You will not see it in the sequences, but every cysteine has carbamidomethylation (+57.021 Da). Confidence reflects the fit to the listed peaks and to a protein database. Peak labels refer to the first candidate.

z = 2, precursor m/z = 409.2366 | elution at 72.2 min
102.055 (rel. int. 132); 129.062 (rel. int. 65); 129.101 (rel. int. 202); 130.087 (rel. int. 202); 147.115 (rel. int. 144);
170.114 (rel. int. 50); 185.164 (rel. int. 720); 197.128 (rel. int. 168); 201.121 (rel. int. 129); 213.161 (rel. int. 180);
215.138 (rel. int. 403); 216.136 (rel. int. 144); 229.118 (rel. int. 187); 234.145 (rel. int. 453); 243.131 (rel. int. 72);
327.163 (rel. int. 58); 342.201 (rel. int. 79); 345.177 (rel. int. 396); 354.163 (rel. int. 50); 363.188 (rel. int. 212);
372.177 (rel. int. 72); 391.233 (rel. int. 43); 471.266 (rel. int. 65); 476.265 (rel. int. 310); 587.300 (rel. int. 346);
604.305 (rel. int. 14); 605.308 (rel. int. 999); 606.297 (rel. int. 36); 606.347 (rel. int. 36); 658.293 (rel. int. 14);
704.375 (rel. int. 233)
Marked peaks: 147.115 is y1 +K | 234.145 is y2 +S | 363.188 is y3 +E | 476.265 is y4 +I | 605.308 is y5 +E | 704.375 is y6 +V | 213.161 is b2 +LV | 342.201 is b3 +E | 129.101 is y1-H2O | 130.087 is y1-NH3 | 216.136 is y2-H2O | 345.177 is y3-H2O | 587.300 is y5-H2O | 185.164 is a2 | 215.138 is internal-EI-CO | 229.118 is internal-VE | 243.131 is internal-EI | 354.163 is internal-EIE-H2O | 372.177 is internal-EIE | 102.055 is imm E
Candidate peptides:
#1 LVEIESK | confident
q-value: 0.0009

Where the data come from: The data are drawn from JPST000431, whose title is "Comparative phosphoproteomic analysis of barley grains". Conditions of this sample: organism: Hordeum vulgare; material: seed embryo; extract: phosphopeptide enrichment (HAMMOC). Protein digestion was performed with trypsin. Measured on TripleTOF 5600.